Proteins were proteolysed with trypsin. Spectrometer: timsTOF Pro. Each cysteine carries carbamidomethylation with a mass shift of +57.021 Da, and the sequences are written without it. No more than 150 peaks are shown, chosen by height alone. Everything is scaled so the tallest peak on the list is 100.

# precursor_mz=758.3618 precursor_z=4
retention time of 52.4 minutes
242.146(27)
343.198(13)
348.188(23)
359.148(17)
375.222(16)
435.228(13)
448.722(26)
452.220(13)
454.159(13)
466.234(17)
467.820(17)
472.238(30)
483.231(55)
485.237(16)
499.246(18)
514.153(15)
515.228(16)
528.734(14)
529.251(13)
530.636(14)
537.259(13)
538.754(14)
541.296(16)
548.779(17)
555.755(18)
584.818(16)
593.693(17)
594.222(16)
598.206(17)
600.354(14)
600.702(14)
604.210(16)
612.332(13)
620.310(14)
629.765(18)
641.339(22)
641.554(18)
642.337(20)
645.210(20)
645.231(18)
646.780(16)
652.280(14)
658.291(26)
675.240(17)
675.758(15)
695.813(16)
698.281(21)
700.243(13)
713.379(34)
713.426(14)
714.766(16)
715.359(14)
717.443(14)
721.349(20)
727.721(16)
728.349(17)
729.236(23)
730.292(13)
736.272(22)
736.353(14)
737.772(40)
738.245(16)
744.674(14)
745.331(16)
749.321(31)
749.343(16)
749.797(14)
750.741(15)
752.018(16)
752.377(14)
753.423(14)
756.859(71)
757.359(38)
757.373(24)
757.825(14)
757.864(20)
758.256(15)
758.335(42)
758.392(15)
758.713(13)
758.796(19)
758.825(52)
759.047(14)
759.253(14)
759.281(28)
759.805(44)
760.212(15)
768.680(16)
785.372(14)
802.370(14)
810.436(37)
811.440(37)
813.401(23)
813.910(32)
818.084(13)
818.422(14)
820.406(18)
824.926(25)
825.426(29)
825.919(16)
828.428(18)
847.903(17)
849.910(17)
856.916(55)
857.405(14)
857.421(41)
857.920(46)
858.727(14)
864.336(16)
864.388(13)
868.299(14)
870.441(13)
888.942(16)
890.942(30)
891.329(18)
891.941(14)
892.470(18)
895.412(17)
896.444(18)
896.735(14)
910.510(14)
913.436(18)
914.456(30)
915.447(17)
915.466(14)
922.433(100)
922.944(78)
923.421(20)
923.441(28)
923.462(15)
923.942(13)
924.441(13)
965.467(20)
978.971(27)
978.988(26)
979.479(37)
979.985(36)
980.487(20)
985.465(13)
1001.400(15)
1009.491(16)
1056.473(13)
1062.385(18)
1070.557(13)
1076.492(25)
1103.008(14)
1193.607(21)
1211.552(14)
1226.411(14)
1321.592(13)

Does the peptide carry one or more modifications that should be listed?
Yes; oxidation on M19.

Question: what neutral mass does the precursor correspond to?
The m/z less the proton mass (1.00728), all multiplied by 4, is 3029.418 Da.

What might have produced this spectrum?
IQAIDATNSCIMSIGFDHM[+15.9949]VGLQHVEK
Certainty: confident

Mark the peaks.
242.146 -> b2+, 375.222 -> y3+, 541.296 -> b5+, 612.332 -> b6+, 713.379 -> b7+, 728.349 -> y12++, 753.423 -> y6+, 810.436 -> y7+, 811.440 -> y7+ iso1, 813.401 -> y14++, 824.926 -> y15-CH4SO++, 825.426 -> y15-CH4SO++ iso1, 847.903 -> y15-H2O++, 856.916 -> y15++, 857.421 -> y15++ iso1, 857.920 -> y15++ iso2, 892.470 -> y8-NH3+, 896.444 -> b9-H2O+, 913.436 -> y16-H2O++, 914.456 -> b9+, 915.466 -> b9+ iso1, 922.433 -> y16++, 978.988 -> y17++, 1056.473 -> b10-H2O+, 1193.607 -> y10+

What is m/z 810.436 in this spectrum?
m/z 810.436 is assigned as y7+, that is, the last 7 residues (GLQHVEK), charge 1+.

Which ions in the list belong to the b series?
b2, b5, b6, b7 and b9.

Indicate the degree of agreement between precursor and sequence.
m/z calculated: 758.3675. Resulting error: -7.5 ppm.

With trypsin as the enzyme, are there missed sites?
It has none.